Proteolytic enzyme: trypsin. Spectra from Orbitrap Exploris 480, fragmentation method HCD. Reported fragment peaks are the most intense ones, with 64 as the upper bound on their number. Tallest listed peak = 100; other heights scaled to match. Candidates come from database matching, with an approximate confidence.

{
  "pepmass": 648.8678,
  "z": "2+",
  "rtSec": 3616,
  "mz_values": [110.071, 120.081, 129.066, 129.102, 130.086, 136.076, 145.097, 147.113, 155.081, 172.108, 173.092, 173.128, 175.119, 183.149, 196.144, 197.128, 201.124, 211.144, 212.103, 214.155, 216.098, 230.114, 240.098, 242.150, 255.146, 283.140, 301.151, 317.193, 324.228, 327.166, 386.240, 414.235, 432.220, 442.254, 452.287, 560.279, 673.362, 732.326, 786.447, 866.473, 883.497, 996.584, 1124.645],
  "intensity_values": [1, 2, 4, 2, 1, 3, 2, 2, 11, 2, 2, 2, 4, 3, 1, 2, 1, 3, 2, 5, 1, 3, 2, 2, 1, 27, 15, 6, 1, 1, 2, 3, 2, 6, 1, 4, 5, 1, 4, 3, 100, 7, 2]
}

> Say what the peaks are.
883.497  y(8)
283.140  b(3)-H2O
301.151  b(3)
155.081  b(2)-H2O
996.584  y(9)
442.254  y(8)++
317.193  y(3)
673.362  y(6)
214.155  internal-QI-CO
175.119  y(1)
786.447  y(7)
560.279  y(5)
183.149  internal-IP-CO
866.473  y(8)-NH3
211.144  internal-IP
414.235  b(4)
230.114  internal-TQ
173.092  b(2)
212.103  internal-TQ-H2O
386.240  a(4)
432.220  y(4)
242.150  internal-QI
1124.645  y(10)
145.097  a(2)
452.287  internal-QIPL
324.228  internal-IPL

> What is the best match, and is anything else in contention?
ATQIPLLQDAAR - 99%

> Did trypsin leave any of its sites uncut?
There are none.

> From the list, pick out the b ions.
b2, b3 and b4.